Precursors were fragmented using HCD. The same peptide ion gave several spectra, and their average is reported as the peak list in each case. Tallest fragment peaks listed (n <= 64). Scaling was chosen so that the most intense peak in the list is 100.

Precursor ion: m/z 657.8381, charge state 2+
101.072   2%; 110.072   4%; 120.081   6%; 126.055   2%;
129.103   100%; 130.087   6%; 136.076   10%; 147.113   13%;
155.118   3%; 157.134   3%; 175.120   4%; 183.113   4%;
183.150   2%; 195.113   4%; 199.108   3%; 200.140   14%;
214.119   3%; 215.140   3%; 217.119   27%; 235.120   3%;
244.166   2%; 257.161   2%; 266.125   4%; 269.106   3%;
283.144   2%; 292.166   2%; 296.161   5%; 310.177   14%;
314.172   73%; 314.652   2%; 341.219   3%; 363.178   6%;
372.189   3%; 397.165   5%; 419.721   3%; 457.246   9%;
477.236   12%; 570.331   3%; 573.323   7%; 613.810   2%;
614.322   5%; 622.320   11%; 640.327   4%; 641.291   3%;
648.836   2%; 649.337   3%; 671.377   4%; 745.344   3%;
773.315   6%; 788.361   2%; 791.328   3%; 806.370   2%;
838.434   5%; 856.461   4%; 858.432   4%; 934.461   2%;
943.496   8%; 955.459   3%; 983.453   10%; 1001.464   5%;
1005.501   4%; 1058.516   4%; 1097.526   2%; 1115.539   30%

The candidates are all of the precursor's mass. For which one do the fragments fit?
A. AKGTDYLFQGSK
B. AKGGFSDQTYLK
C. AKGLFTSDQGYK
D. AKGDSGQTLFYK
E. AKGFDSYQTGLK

Answer: D, AKGDSGQTLFYK.

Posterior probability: 99%
Interpreted peaks:
101.072,Imm-Q
120.081,Imm-F
129.103,y1-H2O
130.087,y1-NH3
136.076,Imm-Y
147.113,y1
183.113,b2-NH3
200.140,b2
257.161,b3
292.166,y2-H2O
310.177,y2
372.189,b4
457.246,y3
570.331,y4
613.810,y11-NH3 2+
622.320,y11 2+
648.836,precursor-H2O 2+
649.337,precursor-H2O 2+ isotope
671.377,y5
745.344,b8
856.461,y7
858.432,b9
943.496,y8
1005.501,b10
1058.516,y9
1097.526,y10-H2O
1115.539,y10